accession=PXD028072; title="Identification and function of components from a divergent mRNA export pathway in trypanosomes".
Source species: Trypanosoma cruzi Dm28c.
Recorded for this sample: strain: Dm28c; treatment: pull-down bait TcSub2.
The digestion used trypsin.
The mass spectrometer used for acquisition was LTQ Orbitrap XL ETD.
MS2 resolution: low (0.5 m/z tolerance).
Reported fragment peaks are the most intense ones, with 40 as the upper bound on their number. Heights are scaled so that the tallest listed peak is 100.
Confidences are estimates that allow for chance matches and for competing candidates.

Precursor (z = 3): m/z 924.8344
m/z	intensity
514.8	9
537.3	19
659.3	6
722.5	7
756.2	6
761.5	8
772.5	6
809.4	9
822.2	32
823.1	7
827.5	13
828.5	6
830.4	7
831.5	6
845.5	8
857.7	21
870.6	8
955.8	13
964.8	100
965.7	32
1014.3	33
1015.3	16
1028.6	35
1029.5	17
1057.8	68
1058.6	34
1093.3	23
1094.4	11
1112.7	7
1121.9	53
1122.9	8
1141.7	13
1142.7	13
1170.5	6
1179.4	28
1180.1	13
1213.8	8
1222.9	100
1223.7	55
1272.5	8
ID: ASAVSDGASVLTAVTTTVLPAVSHPPAPR
Estimated confidence: 0.99
Close rivals: none
PTMs: none
Elemental formula: C121H202N34O40
Precursor error: -0.1 ppm
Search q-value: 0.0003
From protein: Uncharacterized protein (TCDM_01305, V5BUH4)
Residues: 55-83
Species: Trypanosoma cruzi
Assigned peaks:
| m/z | ion |
|---|---|
| 537.3 | y5 |
| 761.5 | y7 |
| 1028.6 | y10 |
| 514.8 | y10(2+) |
| 1141.7 | y11 |
| 772.5 | y15(2+) |
| 822.2 | y16(2+) |
| 857.7 | y17(2+) |
| 964.8 | y19(2+) |
| 1014.3 | y20(2+) |
| 1057.8 | y21(2+) |
| 1093.3 | y22(2+) |
| 1121.9 | y23(2+) |
| 1179.4 | y24(2+) |
| 1222.9 | y25(2+) |
| 1272.5 | y26(2+) |
| 659.3 | b8 |
| 845.5 | b10 |
| 955.8 | y19-18(2+) |
| 1213.8 | y25-18(2+) |
| 827.5 | b10-18 |
| 828.5 | b10-18 13C |
| 1029.5 | y10 13C |